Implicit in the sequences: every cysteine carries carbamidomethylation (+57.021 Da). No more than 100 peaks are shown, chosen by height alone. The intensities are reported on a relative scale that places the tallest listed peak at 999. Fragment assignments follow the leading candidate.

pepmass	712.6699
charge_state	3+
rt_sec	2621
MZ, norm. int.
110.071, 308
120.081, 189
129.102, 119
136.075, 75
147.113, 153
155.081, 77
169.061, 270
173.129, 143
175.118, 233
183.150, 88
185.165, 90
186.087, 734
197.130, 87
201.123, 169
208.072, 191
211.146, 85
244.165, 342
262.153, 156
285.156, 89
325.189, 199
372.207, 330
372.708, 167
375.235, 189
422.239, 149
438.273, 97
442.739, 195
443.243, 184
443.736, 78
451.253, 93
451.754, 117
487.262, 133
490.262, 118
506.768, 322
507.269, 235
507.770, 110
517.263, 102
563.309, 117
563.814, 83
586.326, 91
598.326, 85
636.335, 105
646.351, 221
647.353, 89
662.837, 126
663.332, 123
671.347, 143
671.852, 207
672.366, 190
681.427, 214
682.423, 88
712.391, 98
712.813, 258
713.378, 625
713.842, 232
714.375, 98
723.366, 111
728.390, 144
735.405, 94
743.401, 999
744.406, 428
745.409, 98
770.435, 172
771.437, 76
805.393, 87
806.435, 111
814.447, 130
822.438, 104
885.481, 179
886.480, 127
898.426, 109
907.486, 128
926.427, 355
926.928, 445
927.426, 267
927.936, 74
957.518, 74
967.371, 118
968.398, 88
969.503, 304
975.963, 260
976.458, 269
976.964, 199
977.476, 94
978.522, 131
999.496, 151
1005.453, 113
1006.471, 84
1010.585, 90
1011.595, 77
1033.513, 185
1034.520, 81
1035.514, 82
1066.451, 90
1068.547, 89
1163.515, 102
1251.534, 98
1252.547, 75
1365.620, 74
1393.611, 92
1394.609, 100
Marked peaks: 743.40 (y(7)+); 186.09 (b(2)+); 926.93 (y(18)++ M+1); 744.41 (y(7)+ M+1); 926.43 (y(18)++); 372.21 (y(7)++); 169.06 (b(2)-NH3+); 976.46 (y(19)++ M+1); 927.43 (y(18)++ M+2); 975.96 (y(19)++); 175.12 (y(1)+); 646.35 (y(6)+); 976.96 (y(19)++ M+2); 325.19 (internal APGV); 375.24 (y(3)+); 885.48 (y(9)+); 372.71 (y(7)++ M+1); 262.15 (y(2)+); 814.45 (y(8)+); 886.48 (y(9)+ M+1); 490.26 (y(4)+); 1005.45 (b(10)+); 1394.61 (b(14)+ M+1); 1251.53 (b(12)+); 745.41 (y(7)+ M+2); 1393.61 (b(14)+); 647.35 (y(6)+ M+1); 285.16 (b(3)+); 1252.55 (b(12)+ M+1); 927.94 (y(18)++ M+3)
Suggested sequence: GQVGGEINVEMDAAPGVDLSR with a sodium ion in place of a proton (+21.982 Da); the site is not settled (90%)

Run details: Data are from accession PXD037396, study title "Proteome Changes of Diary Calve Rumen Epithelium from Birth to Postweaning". Species: Bos taurus. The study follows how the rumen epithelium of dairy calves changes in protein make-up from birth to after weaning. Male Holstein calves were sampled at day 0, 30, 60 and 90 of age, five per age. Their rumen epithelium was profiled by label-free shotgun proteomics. The sample: strain: Holstein; material: rumen epithelium. Proteins were cut into peptides with trypsin. Acquired on Q Exactive HF with HCD.